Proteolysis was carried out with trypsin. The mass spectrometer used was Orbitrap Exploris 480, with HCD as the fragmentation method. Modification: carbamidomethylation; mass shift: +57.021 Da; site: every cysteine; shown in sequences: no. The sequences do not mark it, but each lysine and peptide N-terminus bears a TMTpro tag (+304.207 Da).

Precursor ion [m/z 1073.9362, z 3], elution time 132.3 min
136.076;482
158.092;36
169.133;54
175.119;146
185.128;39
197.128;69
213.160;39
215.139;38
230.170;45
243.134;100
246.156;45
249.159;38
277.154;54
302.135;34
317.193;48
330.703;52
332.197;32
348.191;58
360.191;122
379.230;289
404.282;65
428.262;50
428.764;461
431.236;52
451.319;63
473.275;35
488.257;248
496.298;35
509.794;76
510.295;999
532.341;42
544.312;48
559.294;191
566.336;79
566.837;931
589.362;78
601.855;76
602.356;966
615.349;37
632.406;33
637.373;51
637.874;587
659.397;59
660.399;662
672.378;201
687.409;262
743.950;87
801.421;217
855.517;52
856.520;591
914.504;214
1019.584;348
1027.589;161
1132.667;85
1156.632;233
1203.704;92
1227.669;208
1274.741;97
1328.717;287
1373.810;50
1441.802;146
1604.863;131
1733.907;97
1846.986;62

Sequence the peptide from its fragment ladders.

At charge 3+, a precursor m/z of 1073.9362 gives a neutral mass of 3218.787 Da.

Starting from water plus a proton (19.018), the y series reads from the C-terminus:
y1 175.119: +156.101 = R
y2 246.156: +71.037 = A
y3 317.193: +71.037 = A
y4 431.236: +114.043 = N
y5 488.257: +57.021 = G
y6 559.294: +71.037 = A
y7 672.378: +113.084 = L/I
y8 801.421: +129.043 = E
y9 914.504: +113.083 = L/I
y10 1027.589: +113.085 = L/I
y11 1156.632: +129.043 = E
y12 1227.669: +71.037 = A
y13 1328.717: +101.048 = T
y14 1441.802: +113.085 = L/I
y15 1604.863: +163.061 = Y
y16 1733.907: +129.044 = E
y17 1846.986: +113.079 = L/I
Between the last y ion and the whole peptide (MH+): 1372.81 = a gap, not read here

With a proton (1.007) as the starting point, the b ladder from the N-terminus reads:
b1 404.282: +403.275 = V with the terminal +304.21
b 532.341: +128.059 = tentatively Q, or A + G, order unknown
b 589.362: +57.021 = G
b 660.399: +71.037 = A
b 856.520: +196.121 = tentatively P + V, order unknown
b 1019.584: +163.064 = Y
b 1132.667: +113.083 = L/I
b 1203.704: +71.037 = A
b 1274.741: +71.037 = A
b 1373.810: +99.069 = V

These singly charged ions give only part of the sequence: V<gap 128.059>GA<gap 196.121>YLAAVLEYLTAELLELAGNAAR. Read L as L or I.

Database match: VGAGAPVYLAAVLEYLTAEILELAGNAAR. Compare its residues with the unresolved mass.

128.059 = GA (calculated 128.059)
196.121 = PV (calculated 196.121)
Its calculated mass is 3218.788 Da, and the precursor gives 3218.787.

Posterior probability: 0.99
Marked peaks:
mz,ion
136.076,imm Y
158.092,y1-NH3
169.133,internal-PV-CO
175.119,y1
185.128,internal-LA
197.128,internal-PV
213.160,internal-VL
215.139,internal-LT
243.134,internal-LE
246.156,y2
249.159,internal-YL-CO
277.154,internal-YL
302.135,internal-TAE
317.193,y3
348.191,internal-YLA
360.191,internal-PVY
404.282,b1
431.236,y4
473.275,internal-PVYL
488.257,y5
532.341,b3
544.312,internal-PVYLA
559.294,y6
589.362,b4
615.349,internal-PVYLAA
632.406,a5
660.399,b5
672.378,y7
801.421,y8
856.520,b7
914.504,y9
1019.584,b8
1027.589,y10
1132.667,b9
1156.632,y11
1203.704,b10
1227.669,y12
1274.741,b11
1328.717,y13
1373.810,b12
1441.802,y14
1604.863,y15
1733.907,y16
1846.986,y17